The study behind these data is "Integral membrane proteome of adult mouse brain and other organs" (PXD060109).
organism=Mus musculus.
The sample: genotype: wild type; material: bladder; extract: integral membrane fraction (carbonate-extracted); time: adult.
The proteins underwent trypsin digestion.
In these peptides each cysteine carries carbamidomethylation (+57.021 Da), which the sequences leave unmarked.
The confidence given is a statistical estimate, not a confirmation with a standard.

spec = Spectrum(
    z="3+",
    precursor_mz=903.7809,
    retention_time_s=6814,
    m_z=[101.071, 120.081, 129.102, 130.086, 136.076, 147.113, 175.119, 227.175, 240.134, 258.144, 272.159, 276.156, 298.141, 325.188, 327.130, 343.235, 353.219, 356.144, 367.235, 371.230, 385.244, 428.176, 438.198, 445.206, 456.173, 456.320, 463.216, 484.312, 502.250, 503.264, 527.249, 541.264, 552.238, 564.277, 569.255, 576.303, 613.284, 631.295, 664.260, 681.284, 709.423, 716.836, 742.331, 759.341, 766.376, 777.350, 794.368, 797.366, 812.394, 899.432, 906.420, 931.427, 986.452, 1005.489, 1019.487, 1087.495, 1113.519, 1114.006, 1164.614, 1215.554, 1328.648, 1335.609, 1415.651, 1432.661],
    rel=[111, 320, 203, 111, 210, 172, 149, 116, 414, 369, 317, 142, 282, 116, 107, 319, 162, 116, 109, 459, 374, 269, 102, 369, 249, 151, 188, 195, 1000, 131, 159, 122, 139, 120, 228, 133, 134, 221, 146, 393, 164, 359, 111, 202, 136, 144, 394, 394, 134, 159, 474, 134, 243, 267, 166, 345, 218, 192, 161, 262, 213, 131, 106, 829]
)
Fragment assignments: 101.071 Q immonium, 120.081 F immonium, 129.102 y(1)-H2O, 130.086 y(1)-NH3, 147.113 y(1), 227.175 IL internal, 240.134 b(3)-H2O, 258.144 b(3), 272.159 SAI internal, 276.156 y(2), 327.130 PDN internal, 343.235 a(4), 353.219 b(4)-H2O, 356.144 EPE internal, 371.230 b(4), 385.244 SAIL internal, 428.176 PSNE internal, 438.198 PGAPD internal, 445.206 y(7)-NH3++, 456.173 PDNE internal, 456.320 a(5), 484.312 b(5), 502.250 y(4), 527.249 PSNEV internal, 552.238 PGAPDN internal, 569.255 PDNEL internal, 613.284 y(5)-H2O, 631.295 y(5), 709.423 b(8), 716.836 y(12)++, 742.331 y(6)-NH3, 906.420 y(7), 1005.489 y(8), 1113.519 y(20)++, 1335.609 y(11), 1415.651 y(12)-NH3, 1432.661 y(12)
Best hit: VSAILPGAPDNELPSNEVFQEPEEK (very strong, 99%)
Calculated mass: 2708.3181 Da; Mass error: +1.0 ppm; Share of listed intensity explained: 64%; Bonds covered: 12 of 24; Stretches of unproven order: V1-A3, P6-A8, P9-L13, S15-E17, F19-Q20, P22-E23